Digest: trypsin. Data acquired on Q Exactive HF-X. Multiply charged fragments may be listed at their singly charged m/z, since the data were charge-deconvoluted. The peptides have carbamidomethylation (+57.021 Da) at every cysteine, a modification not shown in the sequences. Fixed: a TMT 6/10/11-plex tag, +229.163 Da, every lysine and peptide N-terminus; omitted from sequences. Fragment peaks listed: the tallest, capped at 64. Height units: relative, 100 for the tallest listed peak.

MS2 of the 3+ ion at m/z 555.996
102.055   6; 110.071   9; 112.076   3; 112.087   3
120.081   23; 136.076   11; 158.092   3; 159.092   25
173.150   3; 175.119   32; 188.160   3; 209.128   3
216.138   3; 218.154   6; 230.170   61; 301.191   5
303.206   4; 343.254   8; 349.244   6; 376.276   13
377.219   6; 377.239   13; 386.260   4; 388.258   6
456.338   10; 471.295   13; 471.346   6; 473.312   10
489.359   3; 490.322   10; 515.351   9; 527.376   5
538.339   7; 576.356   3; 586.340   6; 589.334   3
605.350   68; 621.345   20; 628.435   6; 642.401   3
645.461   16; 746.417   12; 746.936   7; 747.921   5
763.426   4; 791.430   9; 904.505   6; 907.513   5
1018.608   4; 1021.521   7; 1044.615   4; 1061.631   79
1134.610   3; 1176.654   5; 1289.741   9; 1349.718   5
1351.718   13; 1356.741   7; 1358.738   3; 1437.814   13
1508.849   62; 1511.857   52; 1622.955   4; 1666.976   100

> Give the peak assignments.
E immonium at 102.055 | R-17 immonium at 112.087 | F immonium at 120.081 | y1-17 at 158.092 | W immonium at 159.092 | y1 at 175.119 | whole tag at 230.170 | a1 at 349.244 | b1 at 377.239 | b2 at 490.322 | y2-17 at 515.351 | b3 at 605.350 | y3-17 at 628.435 | y3 at 645.461 | b4 at 791.430 | b6 at 1021.521 | y6 at 1061.631 | b7 at 1134.610 | y7 at 1176.654 | y8 at 1289.741

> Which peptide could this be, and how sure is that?
1. FLDWTELKR, 99%

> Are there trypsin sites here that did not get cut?
The count is 1, after K8.

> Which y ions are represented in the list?
y1, y3, y6, y7 and y8.

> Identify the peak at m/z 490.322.
mz=490.322; ion=b2; description=the first 2 residues (FL), charge 1+